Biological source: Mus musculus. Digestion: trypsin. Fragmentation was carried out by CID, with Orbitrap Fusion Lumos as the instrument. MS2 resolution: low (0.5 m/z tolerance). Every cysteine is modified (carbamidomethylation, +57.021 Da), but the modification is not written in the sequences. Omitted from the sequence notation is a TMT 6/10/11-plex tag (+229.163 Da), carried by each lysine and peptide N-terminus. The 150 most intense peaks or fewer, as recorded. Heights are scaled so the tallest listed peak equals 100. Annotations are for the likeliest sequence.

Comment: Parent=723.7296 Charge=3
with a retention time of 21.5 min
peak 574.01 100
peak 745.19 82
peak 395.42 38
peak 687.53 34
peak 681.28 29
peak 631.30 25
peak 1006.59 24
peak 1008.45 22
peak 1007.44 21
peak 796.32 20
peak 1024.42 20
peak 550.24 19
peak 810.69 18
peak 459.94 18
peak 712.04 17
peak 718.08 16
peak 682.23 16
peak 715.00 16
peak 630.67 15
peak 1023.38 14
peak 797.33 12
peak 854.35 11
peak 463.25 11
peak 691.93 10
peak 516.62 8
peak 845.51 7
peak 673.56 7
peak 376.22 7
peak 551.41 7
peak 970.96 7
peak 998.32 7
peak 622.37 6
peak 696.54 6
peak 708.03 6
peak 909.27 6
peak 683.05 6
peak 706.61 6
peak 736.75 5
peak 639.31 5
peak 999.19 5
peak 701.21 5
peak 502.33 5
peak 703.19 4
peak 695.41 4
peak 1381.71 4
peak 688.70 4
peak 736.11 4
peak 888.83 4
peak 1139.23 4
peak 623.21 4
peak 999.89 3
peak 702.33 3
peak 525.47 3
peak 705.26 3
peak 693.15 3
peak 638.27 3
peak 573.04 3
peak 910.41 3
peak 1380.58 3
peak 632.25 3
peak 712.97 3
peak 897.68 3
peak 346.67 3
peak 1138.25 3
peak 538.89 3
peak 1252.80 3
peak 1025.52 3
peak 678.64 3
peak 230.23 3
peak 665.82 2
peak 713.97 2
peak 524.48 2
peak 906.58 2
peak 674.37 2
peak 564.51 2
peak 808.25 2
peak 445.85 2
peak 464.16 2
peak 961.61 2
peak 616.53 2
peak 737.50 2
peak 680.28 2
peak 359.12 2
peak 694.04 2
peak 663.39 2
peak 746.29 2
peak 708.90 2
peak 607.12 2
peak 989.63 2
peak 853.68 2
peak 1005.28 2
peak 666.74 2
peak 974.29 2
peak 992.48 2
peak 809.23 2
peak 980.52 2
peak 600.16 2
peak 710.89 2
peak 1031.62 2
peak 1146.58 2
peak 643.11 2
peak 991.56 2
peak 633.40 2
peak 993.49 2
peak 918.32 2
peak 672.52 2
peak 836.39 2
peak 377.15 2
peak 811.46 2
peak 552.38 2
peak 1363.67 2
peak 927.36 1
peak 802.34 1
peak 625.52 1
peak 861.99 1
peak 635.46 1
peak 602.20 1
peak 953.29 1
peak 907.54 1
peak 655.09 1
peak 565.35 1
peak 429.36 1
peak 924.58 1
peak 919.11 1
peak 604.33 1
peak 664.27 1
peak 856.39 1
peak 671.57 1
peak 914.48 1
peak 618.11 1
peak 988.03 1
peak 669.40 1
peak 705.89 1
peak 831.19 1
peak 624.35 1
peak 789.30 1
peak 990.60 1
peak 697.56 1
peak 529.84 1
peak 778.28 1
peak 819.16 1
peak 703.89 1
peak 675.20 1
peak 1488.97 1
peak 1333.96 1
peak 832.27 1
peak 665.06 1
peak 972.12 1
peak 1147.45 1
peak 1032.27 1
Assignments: 359.12 = y1-NH3, 376.22 = y1, 377.15 = y1 13C, 395.42 = b3++, 459.94 = b4++, 463.25 = y2, 464.16 = y2 13C, 550.24 = y3, 551.41 = y3 13C, 574.01 = b6++, 631.30 = b7++, 663.39 = y4-H2O, 681.28 = y4, 682.23 = y4 13C, 687.53 = b8++, 745.19 = b9++, 796.32 = y5, 797.33 = y5 13C, 810.69 = b10++, 854.35 = b11++, 1023.38 = y7, 1380.58 = y10
Candidates, best first:
- SKDEIDNLDMSSK | near certain
Mods: only the fixed ones | Calculated mass: 2168.1603 Da | Mass error: +3.1 ppm | Share of listed intensity explained: 51% | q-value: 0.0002 | Source protein: ATP-dependent translocase ABCB1 (Abcb1a, P21447) | Location: 640-652 | Species: Mus musculus | Observed mass: 2168.167 Da